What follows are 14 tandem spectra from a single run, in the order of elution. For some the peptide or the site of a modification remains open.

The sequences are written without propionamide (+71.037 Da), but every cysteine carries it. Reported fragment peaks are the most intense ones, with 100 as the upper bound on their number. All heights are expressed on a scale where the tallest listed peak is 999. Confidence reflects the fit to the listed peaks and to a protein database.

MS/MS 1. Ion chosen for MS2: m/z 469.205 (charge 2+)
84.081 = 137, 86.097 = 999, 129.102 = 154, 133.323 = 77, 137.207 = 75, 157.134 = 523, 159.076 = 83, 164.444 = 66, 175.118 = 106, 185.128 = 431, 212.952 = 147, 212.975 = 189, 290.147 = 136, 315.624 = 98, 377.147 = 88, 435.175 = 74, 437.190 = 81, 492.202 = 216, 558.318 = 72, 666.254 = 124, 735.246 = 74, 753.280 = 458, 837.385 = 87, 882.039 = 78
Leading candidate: LASCSDDR (99%)
Calculated monoisotopic mass: 936.3971 Da; Matched intensity: 69%; Backbone bonds with an ion: 5 of 7; Observed mass: 936.395 Da; Order taken from the database: L1-A2, S5-D6
Peak identities: 86.097: immonium L/I; 157.134: a2; 159.076: internal AS; 175.118: y1; 185.128: b2; 290.147: y2; 377.147: y6++; 492.202: y4; 666.254: y5; 753.280: y6

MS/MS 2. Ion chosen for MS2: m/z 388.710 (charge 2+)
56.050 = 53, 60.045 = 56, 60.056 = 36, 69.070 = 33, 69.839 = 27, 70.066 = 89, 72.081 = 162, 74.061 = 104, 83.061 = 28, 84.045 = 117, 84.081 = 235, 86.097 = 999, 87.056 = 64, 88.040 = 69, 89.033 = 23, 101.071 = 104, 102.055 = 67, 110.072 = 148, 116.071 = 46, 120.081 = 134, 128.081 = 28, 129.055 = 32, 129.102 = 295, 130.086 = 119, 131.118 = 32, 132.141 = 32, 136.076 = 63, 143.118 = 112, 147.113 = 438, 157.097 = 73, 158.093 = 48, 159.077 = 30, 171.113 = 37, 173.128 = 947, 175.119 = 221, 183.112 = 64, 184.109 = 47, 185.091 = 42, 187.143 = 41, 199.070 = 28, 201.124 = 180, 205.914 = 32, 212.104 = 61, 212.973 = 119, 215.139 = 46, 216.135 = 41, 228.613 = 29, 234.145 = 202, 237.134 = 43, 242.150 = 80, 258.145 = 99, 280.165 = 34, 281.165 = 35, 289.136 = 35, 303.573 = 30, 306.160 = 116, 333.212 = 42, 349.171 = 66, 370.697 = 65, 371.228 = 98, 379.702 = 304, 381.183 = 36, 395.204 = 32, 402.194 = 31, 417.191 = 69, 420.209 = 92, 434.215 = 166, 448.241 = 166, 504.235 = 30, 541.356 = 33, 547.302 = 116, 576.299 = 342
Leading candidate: SLGVADSK (99%)
Calculated monoisotopic mass: 775.4076 Da; Matched intensity: 61%; Backbone bonds with an ion: 6 of 7; Observed mass: 775.405 Da; Order taken from the database: S1-L2
Peak identities: 60.045: a1; 72.081: immonium V; 84.081: immonium K-NH3; 86.097: immonium L/I; 88.040: immonium D; 129.102: y1-H2O; 130.086: y1-NH3; 143.118: internal LG-CO; 147.113: y1; 157.097: internal GV; 171.113: internal LG; 173.128: a2; 183.112: b2-H2O; 201.124: b2; 216.135: y2-H2O; 234.145: y2; 258.145: b3; 349.171: y3; 379.702: p-H2O++; 402.194: y4-H2O; 420.209: y4; 576.299: y6

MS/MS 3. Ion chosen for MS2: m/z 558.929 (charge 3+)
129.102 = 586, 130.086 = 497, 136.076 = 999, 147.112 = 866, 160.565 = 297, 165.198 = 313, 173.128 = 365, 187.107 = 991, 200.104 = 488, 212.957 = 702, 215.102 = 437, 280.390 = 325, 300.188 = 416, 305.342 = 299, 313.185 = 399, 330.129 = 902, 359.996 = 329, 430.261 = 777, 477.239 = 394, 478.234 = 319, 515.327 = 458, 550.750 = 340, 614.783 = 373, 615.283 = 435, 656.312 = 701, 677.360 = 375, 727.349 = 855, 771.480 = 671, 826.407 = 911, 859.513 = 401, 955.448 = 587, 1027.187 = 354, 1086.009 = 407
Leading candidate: VDDVQYEVASQHER (90%)
Calculated monoisotopic mass: 1673.7645 Da; Matched intensity: 45%; Backbone bonds with an ion: 6 of 13; Observed mass: 1673.765 Da; Order taken from the database: V1-D2, V4-Y6, S10-R14
Peak identities: 136.076: immonium Y; 187.107: a2; 215.102: b2; 330.129: b3; 478.234: y8++; 550.750: y9-H2O++; 614.783: y10-H2O++; 615.283: y10-NH3++; 656.312: y5; 727.349: y6; 826.407: y7; 955.448: y8

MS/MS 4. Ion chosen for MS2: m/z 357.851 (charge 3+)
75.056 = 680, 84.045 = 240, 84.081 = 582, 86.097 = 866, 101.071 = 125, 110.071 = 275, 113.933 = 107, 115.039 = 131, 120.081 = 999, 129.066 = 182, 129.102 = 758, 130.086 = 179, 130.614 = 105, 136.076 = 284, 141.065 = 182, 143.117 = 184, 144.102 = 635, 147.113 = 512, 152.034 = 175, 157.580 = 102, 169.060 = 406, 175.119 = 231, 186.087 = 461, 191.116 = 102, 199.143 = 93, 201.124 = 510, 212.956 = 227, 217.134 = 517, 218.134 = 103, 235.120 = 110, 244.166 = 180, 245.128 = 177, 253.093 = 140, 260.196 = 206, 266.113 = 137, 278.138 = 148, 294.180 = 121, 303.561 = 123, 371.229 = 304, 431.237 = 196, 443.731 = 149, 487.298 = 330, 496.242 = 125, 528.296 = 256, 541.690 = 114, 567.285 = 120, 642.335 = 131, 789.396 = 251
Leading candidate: GQPFNPHFK (99%)
Calculated monoisotopic mass: 1070.5298 Da; Matched intensity: 44%; Backbone bonds with an ion: 7 of 8; Observed mass: 1070.531 Da; Order taken from the database: G1-Q2
Peak identities: 84.045: immonium Q-NH3; 84.081: immonium K-NH3; 101.071: immonium Q; 110.071: immonium H; 120.081: immonium F; 129.102: y1-H2O; 130.086: y1-NH3; 147.113: y1; 169.060: b2-NH3; 186.087: b2; 266.113: b3-NH3; 294.180: y2; 431.237: y3; 443.731: y7++; 528.296: y4; 642.335: y5; 789.396: y6

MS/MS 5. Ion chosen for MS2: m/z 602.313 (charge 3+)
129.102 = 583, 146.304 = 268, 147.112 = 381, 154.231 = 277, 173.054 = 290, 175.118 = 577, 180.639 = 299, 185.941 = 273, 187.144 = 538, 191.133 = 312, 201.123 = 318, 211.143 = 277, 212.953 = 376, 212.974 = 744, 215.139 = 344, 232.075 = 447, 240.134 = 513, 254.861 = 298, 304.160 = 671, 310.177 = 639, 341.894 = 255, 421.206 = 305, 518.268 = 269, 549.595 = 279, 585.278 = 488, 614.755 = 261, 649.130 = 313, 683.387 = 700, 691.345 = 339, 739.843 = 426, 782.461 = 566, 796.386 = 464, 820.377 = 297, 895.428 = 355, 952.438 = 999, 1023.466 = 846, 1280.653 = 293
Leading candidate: GCLKPIVAGDQNVEYK (90%)
Calculated monoisotopic mass: 1803.9189 Da; Matched intensity: 37%; Backbone bonds with an ion: 7 of 15; Observed mass: 1803.917 Da; Order taken from the database: G1-C2, L3-I6, D10-E14
Peak identities: 129.102: y1-H2O; 147.112: y1; 232.075: b2; 310.177: y2; 421.206: y3-H2O; 683.387: b6; 782.461: b7; 895.428: y7; 952.438: y8; 1023.466: y9

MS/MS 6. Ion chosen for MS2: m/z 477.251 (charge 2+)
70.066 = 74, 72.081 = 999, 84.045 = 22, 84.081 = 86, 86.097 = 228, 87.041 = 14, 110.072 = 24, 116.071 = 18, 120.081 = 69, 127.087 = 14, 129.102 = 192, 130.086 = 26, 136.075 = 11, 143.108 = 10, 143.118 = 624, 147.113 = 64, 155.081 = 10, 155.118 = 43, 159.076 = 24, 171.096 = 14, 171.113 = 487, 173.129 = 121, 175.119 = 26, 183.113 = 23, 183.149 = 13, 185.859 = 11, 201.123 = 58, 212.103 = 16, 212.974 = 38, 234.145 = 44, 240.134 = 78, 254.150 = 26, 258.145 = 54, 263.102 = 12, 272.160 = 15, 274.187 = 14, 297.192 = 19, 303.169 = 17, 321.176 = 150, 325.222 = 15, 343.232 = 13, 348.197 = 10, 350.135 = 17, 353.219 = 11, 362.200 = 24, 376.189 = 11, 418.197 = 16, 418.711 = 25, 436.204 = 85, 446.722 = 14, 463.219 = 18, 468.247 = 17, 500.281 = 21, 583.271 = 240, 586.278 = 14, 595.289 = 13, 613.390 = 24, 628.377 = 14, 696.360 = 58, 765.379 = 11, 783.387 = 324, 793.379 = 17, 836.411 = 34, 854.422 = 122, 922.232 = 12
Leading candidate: VASLFDSSK (99%)
Calculated monoisotopic mass: 952.4866 Da; Matched intensity: 88%; Backbone bonds with an ion: 8 of 8; Observed mass: 952.487 Da; Order taken from the database: none
Peak identities: 72.081: immonium V; 84.081: immonium K-NH3; 86.097: immonium L/I; 120.081: immonium F; 129.102: y1-H2O; 130.086: y1-NH3; 143.118: a2; 147.113: y1; 159.076: internal AS; 171.113: b2; 173.129: internal SL-CO; 183.113: internal SL-H2O; 201.123: internal SL; 234.145: y2; 240.134: b3-H2O; 254.150: internal ASL-H2O; 258.145: b3; 263.102: internal FD; 272.160: internal ASL; 303.169: y3-H2O; 321.176: y3; 350.135: internal FDS; 353.219: b4-H2O; 376.189: internal LFD; 418.197: y4-H2O; 418.711: y8-H2O++; 436.204: y4; 463.219: internal SLFD; 468.247: p-H2O++; 583.271: y5; 696.360: y6; 765.379: y7-H2O; 783.387: y7; 836.411: y8-H2O; 854.422: y8

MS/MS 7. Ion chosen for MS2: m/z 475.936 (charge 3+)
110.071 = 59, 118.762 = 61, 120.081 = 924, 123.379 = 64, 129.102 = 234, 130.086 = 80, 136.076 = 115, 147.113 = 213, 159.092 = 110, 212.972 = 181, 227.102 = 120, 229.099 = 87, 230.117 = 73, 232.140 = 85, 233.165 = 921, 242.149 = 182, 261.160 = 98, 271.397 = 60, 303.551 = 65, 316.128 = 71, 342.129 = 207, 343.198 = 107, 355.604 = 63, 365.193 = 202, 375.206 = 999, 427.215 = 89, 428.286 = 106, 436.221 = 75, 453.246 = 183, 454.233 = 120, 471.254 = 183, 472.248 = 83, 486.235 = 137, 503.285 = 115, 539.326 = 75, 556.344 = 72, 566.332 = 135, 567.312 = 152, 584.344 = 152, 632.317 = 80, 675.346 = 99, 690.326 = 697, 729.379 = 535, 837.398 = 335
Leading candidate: QLTQLLPEDLQK (99%)
Calculated monoisotopic mass: 1424.7875 Da; Matched intensity: 34%; Backbone bonds with an ion: 8 of 11; Observed mass: 1424.786 Da; Order taken from the database: Q1-L2, D9-Q11
Peak identities: 129.102: y1-H2O; 130.086: y1-NH3; 147.113: y1; 242.149: b2; 342.129: internal PED; 343.198: b3; 365.193: y6++; 453.246: b4-H2O; 454.233: b4-NH3; 471.254: b4; 503.285: y4; 556.344: a5; 566.332: b5-H2O; 567.312: b5-NH3; 584.344: b5; 632.317: y5; 729.379: y6

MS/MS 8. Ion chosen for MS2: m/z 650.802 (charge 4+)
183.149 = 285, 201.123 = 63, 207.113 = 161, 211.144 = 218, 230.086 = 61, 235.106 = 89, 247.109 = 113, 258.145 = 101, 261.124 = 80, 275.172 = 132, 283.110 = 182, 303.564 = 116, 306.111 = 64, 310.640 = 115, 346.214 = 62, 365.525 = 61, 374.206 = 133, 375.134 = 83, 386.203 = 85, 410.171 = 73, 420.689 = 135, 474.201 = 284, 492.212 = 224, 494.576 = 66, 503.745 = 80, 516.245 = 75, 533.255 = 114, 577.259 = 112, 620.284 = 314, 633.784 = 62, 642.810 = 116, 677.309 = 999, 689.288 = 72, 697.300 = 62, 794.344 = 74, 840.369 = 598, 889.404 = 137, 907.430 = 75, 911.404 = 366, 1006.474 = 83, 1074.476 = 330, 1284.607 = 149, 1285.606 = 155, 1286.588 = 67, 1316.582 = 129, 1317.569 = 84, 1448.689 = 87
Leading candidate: SAM[+15.9949]SVQSSLVM[+15.9949]YPIYAYGSEEQK (99%)
Calculated monoisotopic mass: 2599.1822 Da; Matched intensity: 82%; Backbone bonds with an ion: 13 of 22; Observed mass: 2599.179 Da; Order taken from the database: S1-M3, S4-V5, Q6-S8, M11-Y12, P13-I14, Q22-K23
Peak identities: 183.149: internal PI-CO; 201.123: internal SL; 207.113: internal YA-CO; 211.144: internal PI; 235.106: internal YA; 247.109: internal VM[+15.9949]; 258.145: y2-NH3; 261.124: internal YP; 275.172: y2; 306.111: b3; 374.206: internal YPI; 375.134: b4-H2O; 386.203: y3-H2O; 410.171: internal VM[+15.9949]Y; 420.689: y7++; 474.201: b5-H2O; 492.212: b5; 533.255: y4; 620.284: y5; 642.810: y11++; 677.309: y6; 689.288: b7-H2O; 794.344: b8; 840.369: y7; 889.404: b9-H2O; 907.430: b9; 911.404: y8; 1006.474: b10; 1074.476: y9; 1284.607: y11; 1285.606: y11 isotope; 1316.582: b12

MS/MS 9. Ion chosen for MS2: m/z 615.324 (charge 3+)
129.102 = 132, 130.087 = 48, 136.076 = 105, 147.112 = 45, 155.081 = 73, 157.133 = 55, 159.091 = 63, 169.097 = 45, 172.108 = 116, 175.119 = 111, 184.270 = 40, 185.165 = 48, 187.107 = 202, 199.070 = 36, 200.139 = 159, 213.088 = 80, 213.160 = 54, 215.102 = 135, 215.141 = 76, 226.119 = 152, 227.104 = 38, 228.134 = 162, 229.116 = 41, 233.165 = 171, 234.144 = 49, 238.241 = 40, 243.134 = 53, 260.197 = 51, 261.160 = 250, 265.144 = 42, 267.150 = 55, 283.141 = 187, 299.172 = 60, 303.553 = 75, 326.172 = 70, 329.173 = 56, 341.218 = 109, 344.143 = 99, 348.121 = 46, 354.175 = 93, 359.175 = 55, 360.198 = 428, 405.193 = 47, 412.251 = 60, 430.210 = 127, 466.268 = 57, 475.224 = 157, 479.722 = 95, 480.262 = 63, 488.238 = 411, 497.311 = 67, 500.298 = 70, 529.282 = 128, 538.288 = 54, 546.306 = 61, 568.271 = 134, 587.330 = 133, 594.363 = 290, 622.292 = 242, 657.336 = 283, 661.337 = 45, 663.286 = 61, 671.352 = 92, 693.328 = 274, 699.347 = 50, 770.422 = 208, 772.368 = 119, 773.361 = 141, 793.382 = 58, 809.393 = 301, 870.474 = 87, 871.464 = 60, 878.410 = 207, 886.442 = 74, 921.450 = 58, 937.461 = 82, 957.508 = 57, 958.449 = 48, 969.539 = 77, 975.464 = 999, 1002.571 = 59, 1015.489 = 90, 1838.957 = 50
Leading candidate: VGMAAVQLVPGQAFDGQR (99%)
Calculated monoisotopic mass: 1842.9411 Da; Matched intensity: 45%; Backbone bonds with an ion: 12 of 17; Observed mass: 1842.950 Da; Order taken from the database: V1-A4, G11-Q12, G16-Q17
Peak identities: 129.102: a2; 175.119: y1; 283.141: internal PGQ; 299.172: internal AVQ; 341.218: internal VQL; 354.175: internal PGQA; 359.175: b4; 360.198: y3; 430.210: b5; 475.224: y4; 479.722: y9-NH3++; 488.238: y9++; 529.282: b6; 622.292: y5; 657.336: b7; 693.328: y6; 770.422: b8; 878.410: y8; 958.449: y9-NH3; 975.464: y9
Another precursor seems to contribute: IFVFEPPPGVK, charge 2, m/z 615.35; its peaks: 147.112: y1; 261.160: b2; 497.311: y5; 594.363: y6; 870.474: y8; 969.539: y9

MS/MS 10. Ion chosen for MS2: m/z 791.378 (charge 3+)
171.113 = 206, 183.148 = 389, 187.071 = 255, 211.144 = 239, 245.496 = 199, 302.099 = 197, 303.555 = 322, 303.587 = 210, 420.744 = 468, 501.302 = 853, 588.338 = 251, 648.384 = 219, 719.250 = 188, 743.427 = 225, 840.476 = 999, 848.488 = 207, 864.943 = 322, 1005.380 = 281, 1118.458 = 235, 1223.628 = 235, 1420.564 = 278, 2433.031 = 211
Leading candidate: MGDEGGESELLGEDLPLEPSVAK (60%)
Observed mass: 2371.112 Da
Peak identities: 171.113: internal LG; 183.148: internal LP-CO; 187.071: internal EG; 211.144: internal LP; 302.099: internal GDE; 420.744: y8++; 501.302: y5; 743.427: y7; 840.476: y8; 1005.380: b10; 1118.458: b11

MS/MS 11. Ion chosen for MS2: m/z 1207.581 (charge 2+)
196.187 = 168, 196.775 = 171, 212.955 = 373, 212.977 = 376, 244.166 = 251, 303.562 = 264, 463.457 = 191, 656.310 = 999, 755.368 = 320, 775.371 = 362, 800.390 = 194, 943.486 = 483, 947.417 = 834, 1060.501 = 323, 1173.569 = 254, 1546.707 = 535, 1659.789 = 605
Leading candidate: [-17.0265]-QVLGQM[+15.9949]VIDEELLGDGHSYSPK (90%)
Calculated monoisotopic mass: 2413.1471 Da; Matched intensity: 67%; Backbone bonds with an ion: 8 of 21; Observed mass: 2413.147 Da; Order taken from the database: Q1-M6, D9-E11, G14-D15, G16-S20, P21-K22
Peak identities: 244.166: y2; 656.310: b6; 755.368: b7; 775.371: y7; 947.417: y9; 1060.501: y10; 1173.569: y11; 1546.707: y14; 1659.789: y15

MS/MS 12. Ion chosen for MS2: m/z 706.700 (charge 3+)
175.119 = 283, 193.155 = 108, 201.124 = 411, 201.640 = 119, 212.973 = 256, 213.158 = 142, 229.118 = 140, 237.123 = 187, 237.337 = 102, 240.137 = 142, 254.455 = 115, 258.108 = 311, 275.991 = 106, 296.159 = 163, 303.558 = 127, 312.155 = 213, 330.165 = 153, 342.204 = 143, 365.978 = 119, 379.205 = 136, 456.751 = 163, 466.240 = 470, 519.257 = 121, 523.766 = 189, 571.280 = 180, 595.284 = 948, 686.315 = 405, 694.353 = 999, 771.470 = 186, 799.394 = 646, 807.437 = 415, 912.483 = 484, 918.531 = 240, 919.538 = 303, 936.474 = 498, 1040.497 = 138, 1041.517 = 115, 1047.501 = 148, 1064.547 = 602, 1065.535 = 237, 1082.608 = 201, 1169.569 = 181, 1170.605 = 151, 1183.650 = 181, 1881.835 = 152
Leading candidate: AAPPTFGADLIQELVESFGR (90%)
Calculated monoisotopic mass: 2117.0793 Da; Matched intensity: 52%; Backbone bonds with an ion: 9 of 19; Observed mass: 2117.078 Da; Order taken from the database: A1-P3, P4-I11, F18-G19
Peak identities: 175.119: y1; 201.124: internal DL-CO; 213.158: internal LV; 229.118: internal DL; 240.137: b3; 258.108: internal QE; 296.159: internal PPT; 342.204: internal DLI; 379.205: y3; 466.240: y4; 523.766: y9-H2O++; 595.284: y5; 694.353: y6; 807.437: y7; 936.474: y8; 1047.501: y9-NH3; 1064.547: y9

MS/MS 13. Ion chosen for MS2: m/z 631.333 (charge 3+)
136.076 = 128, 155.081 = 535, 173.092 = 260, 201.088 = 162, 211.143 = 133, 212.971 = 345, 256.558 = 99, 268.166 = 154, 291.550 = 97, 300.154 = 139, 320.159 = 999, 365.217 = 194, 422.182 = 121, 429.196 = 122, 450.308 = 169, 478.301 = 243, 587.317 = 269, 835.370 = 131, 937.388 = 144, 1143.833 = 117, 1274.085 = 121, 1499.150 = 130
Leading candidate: AEVESFATLFPLPGLPGF (90%)
Calculated monoisotopic mass: 1890.9768 Da; Matched intensity: 67%; Backbone bonds with an ion: 5 of 17; Observed mass: 1890.977 Da; Order taken from the database: A1-E2, S5-L12, P13-L15, P16-F18
Peak identities: 155.081: internal PG; 173.092: a2; 201.088: b2; 211.143: internal PL; 268.166: internal LPG; 300.154: b3; 320.159: y3; 365.217: internal PLPG; 429.196: b4; 478.301: internal PLPGL; 587.317: y6

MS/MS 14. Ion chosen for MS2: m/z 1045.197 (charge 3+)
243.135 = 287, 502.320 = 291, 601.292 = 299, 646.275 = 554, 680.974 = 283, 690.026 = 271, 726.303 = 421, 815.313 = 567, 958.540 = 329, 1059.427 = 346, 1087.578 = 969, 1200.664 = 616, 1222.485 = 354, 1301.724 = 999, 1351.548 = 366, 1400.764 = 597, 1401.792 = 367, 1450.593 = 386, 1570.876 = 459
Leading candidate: VNNEGEGDPFYEVLGLVTLEDVIEEIIK (65%); else VNNEGEGDPFYEVLGIVTLEDVIEEIIK (25%)
Mass alone cannot separate the I and L versions.
Observed mass: 3132.569 Da
Peak identities, assuming the first: 502.320: y4; 815.313: b8; 958.540: y8; 1059.427: b10; 1087.578: y9; 1200.664: y10; 1222.485: b11; 1301.724: y11; 1351.548: b12; 1400.764: y12; 1450.593: b13; 1570.876: y14

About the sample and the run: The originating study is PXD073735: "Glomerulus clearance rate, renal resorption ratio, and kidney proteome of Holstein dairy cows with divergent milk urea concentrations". Sample origin: Bos taurus. Sample details: strain: German Holstein; material: kidney cortex and medulla; medium: total mixed ration, 15% crude protein. The enzyme used for digestion was trypsin. Spectra were acquired on Q Exactive HF.